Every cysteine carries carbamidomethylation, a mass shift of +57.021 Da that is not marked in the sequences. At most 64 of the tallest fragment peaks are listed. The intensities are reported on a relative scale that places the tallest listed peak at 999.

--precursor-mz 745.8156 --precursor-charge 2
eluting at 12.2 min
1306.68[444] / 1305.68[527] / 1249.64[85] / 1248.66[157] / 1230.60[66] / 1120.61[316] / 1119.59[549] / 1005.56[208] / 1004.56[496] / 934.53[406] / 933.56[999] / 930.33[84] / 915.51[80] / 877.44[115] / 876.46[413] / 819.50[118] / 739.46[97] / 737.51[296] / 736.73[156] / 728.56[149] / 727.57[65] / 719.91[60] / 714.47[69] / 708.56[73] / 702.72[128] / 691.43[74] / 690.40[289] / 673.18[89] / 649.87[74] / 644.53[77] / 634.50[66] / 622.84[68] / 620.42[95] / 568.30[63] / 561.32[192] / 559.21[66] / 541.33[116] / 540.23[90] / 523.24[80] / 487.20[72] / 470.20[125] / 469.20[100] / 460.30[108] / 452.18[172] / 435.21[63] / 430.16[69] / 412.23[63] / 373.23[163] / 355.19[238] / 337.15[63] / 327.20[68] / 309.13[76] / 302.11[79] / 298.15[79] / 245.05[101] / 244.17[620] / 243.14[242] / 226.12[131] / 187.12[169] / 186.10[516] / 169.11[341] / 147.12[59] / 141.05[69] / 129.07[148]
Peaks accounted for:
mz,ion
147.12,y1 +K
244.17,y2 +P
373.23,y3 +E
460.30,y4 +S
561.32,y5 +T
690.40,y6 +E
819.50,y7 +E
876.46,y8 +G
933.56,y9 +G
1004.56,y10 +A
1119.59,y11 +D
1248.66,y12 +E
1305.68,y13 +G
186.10,b2 +GQ
243.14,b3 +G
487.20,b5 +ED
930.33,b10
129.07,y1-H2O
915.51,y9-H2O
708.56,y14-H2O^2
169.11,b2-NH3
226.12,b3-NH3
355.19,b4-NH3
469.20,b5-H2O
470.20,b5-NH3
540.23,b6-H2O
541.33,b6-NH3
736.73,precursor-H2O^2
691.43,y6+i
877.44,y8+i
934.53,y9+i
1005.56,y10+i
1120.61,y11+i
1249.64,y12+i
1306.68,y13+i
Proposed peptides:
1. GQGEDAGGEETSEPK - 99%
Modified residues: none
Calculated mass: 1489.6169 Da
Precursor mass error: -0.1 ppm
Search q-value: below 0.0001
From protein: NLI interacting factor family phosphatase (TGME49_202550, S8F348)
Protein positions: 837-851
Taxon: Toxoplasma gondii
Residues whose order the peaks leave open: G1-Q2

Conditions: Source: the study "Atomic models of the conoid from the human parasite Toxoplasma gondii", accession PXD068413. Taxon: Toxoplasma gondii. Digestion: trypsin. Instrument used: Orbitrap Eclipse. Low-resolution MS/MS; allow 0.5 m/z on fragment masses.